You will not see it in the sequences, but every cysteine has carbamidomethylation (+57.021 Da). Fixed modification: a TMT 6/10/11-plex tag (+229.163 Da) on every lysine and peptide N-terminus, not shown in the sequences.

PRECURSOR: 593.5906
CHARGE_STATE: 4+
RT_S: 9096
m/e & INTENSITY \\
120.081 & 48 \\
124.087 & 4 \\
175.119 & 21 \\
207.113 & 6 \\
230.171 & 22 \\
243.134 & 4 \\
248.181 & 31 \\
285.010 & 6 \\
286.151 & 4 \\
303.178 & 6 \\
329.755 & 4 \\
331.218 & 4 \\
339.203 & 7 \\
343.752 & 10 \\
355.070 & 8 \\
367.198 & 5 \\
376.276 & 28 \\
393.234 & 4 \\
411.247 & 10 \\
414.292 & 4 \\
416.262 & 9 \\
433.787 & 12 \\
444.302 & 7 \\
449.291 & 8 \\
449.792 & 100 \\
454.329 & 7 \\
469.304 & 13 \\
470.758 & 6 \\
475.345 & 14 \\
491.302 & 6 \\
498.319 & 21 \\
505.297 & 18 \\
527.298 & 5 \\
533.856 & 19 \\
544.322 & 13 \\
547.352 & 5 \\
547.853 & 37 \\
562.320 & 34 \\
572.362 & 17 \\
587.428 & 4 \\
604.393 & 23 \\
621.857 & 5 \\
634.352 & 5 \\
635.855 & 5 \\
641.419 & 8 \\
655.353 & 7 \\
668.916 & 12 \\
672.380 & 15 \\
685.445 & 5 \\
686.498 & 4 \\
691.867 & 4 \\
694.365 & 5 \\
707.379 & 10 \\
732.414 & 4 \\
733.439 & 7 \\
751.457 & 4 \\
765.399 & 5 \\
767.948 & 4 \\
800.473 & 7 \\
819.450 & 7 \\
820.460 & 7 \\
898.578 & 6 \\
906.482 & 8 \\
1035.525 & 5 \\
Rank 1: KVPDPVLEESFQQLQR (confidence 99%)
Chemical formula: C101[13C]8H177N25[15N]2O31
Theoretical neutral mass: 2370.3313 Da
Intensity explained: 54%
Protein: Periplakin (PPL, O60437)
Position in protein: 940-955
Species: Homo sapiens
Ions assigned: 175.119 y1, 303.178 y2, 416.262 y3, 544.322 y4, 672.380 y5, 819.450 y6, 906.482 y7, 1035.525 y8, 587.428 b1, 686.498 b2, 343.752 b2++, 898.578 b4, 449.792 b4++, 498.319 b5++, 547.853 b6++, 604.393 b7++, 668.916 b8++, 733.439 b9++, 286.151 y2-NH3, 527.298 y4-NH3, 655.353 y5-NH3, 767.948 b10-H2O++, 243.134 internal LE, 120.081 immonium F, 230.171 whole tag, 820.460 y6 isotope
Likely interfering peptide: TLQLDNNFEVK (3+), giving 376.276 y1, 444.302 b2, 475.345 y2, 572.362 b3, 685.445 b4, 751.457 y4, 800.473 b5

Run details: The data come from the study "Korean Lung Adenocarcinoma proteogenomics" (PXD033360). Sample source (organism): Homo sapiens. Sample details: material: lung tissue; clinical group: never-smoker lung adenocarcinoma without EGFR or ALK alteration; extract: tryptic peptides, high-pH reversed-phase fraction, global proteome; fraction: 21. Digestion: trypsin. Acquired on Q Exactive with HCD.